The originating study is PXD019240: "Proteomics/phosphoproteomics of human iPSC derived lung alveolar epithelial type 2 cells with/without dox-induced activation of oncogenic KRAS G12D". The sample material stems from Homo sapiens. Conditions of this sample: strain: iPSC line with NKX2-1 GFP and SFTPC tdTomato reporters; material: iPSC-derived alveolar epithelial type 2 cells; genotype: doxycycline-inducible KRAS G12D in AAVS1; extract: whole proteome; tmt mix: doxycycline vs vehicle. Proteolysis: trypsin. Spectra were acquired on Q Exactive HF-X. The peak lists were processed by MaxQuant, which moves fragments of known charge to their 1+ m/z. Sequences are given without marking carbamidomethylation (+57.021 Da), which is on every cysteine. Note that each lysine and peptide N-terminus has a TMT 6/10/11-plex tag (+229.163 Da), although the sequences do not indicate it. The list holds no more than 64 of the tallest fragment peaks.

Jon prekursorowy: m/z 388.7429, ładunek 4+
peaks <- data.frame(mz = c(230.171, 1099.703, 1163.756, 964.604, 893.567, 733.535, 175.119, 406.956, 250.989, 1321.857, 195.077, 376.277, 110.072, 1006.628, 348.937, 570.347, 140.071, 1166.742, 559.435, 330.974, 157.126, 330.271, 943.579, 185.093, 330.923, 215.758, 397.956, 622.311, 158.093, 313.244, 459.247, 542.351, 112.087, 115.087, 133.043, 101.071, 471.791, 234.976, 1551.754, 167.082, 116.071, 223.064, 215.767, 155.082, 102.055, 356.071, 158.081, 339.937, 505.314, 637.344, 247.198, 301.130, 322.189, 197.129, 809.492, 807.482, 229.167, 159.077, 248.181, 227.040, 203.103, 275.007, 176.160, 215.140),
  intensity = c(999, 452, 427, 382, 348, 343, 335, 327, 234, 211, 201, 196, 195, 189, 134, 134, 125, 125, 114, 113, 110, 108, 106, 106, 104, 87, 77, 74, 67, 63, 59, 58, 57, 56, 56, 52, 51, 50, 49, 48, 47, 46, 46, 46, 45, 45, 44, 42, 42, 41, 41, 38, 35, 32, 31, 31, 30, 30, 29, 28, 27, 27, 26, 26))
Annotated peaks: y1 376.277; y2 733.535; y3 893.567; y4 1006.628; immonium C(cam) 133.043; intact tag 230.171
Proposed peptide: TNTICKK [fairly confident]
Mods: only the fixed ones; Monoisotopic mass: 1550.9423 Da; Share of listed intensity explained: 27%; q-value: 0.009; Residues the ladder does not order: T1-T3